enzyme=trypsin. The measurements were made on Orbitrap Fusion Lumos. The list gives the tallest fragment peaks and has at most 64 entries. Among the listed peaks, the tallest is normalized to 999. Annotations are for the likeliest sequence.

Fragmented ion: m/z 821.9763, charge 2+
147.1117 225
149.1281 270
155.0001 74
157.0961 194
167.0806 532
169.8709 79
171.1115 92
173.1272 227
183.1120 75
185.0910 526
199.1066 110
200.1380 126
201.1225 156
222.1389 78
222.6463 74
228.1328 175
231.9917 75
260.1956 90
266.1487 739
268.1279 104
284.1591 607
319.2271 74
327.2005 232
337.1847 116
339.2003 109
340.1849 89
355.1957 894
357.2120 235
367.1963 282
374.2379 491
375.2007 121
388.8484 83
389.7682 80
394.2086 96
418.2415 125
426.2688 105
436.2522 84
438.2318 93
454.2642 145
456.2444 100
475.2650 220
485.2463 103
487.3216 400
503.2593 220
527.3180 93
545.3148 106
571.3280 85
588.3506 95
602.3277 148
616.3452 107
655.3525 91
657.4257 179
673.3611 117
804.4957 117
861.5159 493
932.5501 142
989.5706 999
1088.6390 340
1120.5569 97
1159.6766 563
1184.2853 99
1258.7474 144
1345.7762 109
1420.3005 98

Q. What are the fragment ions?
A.
* 147.1117 = y1 +K
* 260.1956 = y2 +I
* 374.2379 = y3 +N
* 487.3216 = y4 +I
* 657.4257 = y6 +GL
* 804.4957 = y7 +F
* 861.5159 = y8 +G
* 932.5501 = y9 +A
* 989.5706 = y10 +G
* 1088.6390 = y11 +V
* 1159.6766 = y12 +A
* 1258.7474 = y13 +V
* 1345.7762 = y14 +S
* 201.1225 = b2 +VT
* 357.2120 = y3-NH3
* 183.1120 = b2-H2O
* 367.1963 = b4-H2O
* 173.1272 = a2
* 228.1328 = int(AVG)
* 266.1487 = int(PSV-H2O)
* 284.1591 = int(PSV)
* 327.2005 = int(VAVG)
* 355.1957 = int(PSVA)
* 375.2007 = int(GFGL)
* 454.2642 = int(PSVAV)

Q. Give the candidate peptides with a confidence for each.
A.
- VTPSVAVGAGFGLINIK, 0.99

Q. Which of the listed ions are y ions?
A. y1, y2, y3, y4, y6, y7, y8, y9, y10, y11, y12, y13 and y14.

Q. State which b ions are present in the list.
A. b2.